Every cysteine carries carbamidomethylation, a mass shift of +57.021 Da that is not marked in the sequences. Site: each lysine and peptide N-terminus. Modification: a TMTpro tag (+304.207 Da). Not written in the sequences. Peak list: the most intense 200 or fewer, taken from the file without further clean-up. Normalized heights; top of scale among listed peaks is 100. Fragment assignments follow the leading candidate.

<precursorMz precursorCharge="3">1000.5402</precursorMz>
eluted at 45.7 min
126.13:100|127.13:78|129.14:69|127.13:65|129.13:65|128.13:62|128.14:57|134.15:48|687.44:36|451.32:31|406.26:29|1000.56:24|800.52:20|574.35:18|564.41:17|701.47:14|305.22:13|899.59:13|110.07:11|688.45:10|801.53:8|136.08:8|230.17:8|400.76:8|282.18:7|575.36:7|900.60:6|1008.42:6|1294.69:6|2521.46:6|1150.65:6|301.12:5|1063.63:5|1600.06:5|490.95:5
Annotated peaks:
* 126.13 = reporter ion
* 127.13 = reporter ion
* 129.14 = reporter ion
* 127.13 = reporter ion
* 129.13 = reporter ion
* 128.13 = reporter ion
* 128.14 = reporter ion
* 134.15 = reporter ion
* 687.44 = b4
* 451.32 = y1
* 406.26 = b1
* 800.52 = b5
* 574.35 = b3
* 564.41 = y2
* 701.47 = y3
* 305.22 = tag ion
* 899.59 = b6
* 110.07 = H immonium
* 801.53 = b5 iso1
* 136.08 = Y immonium
* 282.18 = internal PAL
* 575.36 = b3 iso1
* 900.60 = b6 iso1
* 1150.65 = y7
* 301.12 = internal GDQ
* 1063.63 = y6
Candidate: TPALIVYGDQDPMGSSSFQHLK [secure, 99%]
Mods: only the fixed ones
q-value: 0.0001
Observed mass: 2998.599 Da

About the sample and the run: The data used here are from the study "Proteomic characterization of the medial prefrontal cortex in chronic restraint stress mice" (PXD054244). The sample comes from Mus musculus. Experimental condition: material: medial prefrontal cortex. Proteins were digested with trypsin. Recorded on Orbitrap Fusion Lumos.